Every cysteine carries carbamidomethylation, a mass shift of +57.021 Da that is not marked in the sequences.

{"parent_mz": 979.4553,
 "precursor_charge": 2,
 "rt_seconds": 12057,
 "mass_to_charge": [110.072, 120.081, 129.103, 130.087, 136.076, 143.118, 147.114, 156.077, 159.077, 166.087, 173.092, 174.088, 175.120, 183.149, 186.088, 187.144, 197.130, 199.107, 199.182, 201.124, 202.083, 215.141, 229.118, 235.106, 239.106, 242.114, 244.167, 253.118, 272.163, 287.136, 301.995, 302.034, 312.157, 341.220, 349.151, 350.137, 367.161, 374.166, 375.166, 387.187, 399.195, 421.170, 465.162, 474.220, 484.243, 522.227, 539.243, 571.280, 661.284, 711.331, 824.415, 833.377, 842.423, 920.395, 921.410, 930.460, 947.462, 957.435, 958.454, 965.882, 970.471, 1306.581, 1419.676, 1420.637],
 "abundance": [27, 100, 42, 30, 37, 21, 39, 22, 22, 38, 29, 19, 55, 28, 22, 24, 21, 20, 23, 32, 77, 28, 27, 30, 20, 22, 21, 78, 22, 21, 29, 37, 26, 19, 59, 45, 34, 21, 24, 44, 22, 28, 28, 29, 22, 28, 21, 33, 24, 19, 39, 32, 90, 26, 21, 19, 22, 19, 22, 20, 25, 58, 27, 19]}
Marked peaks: 166.087 y1+ | 253.118 y2+ | 367.161 y3+ | 539.243 y5+ | 159.077 b2+ | 272.163 b3+ | 387.187 b4+ | 474.220 b5+ | 571.280 b6+ | 842.423 b9+ | 1306.581 b13+ | 1419.676 b14+ | 235.106 y2-H2O+ | 349.151 y3-H2O+ | 350.137 y3-NH3+ | 421.170 y4-NH3+ | 522.227 y5-NH3+ | 711.331 b8-H2O+ | 824.415 b9-H2O+ | 244.167 a3+ | 173.092 internal-TA | 174.088 internal-NS-CO | 186.088 internal-AN | 187.144 internal-IT-CO | 197.130 internal-IT-H2O | 199.107 internal-PT | 201.124 internal-LD-CO | 202.083 internal-NS | 215.141 internal-IT | 229.118 internal-LD | 287.136 internal-TAN | 374.166 internal-TANS | 465.162 internal-DFSD | 484.243 internal-PTGID | 120.081 immonium F
Interpretation: TGLDSPTGIDFSDITANSF (prob. 99%)
Mods: none; Molecular formula: C85H128N20O33; Theoretical neutral mass: 1956.8953 Da; Backbone bonds with an ion: 11 of 18; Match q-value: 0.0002; From protein: Fibronectin (FN1, P02751); Species: Homo sapiens; Observed mass: 1956.896 Da; Specificity: one end was not made by the enzyme

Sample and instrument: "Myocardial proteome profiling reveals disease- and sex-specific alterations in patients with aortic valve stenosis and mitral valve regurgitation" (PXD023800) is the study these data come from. The origin of the sample is Homo sapiens. The sample: run type: pooled QC; method: Q Exactive HF-X, label-free data-dependent acquisition, unfractionated. The enzyme used for digestion was trypsin. Fragmentation: HCD.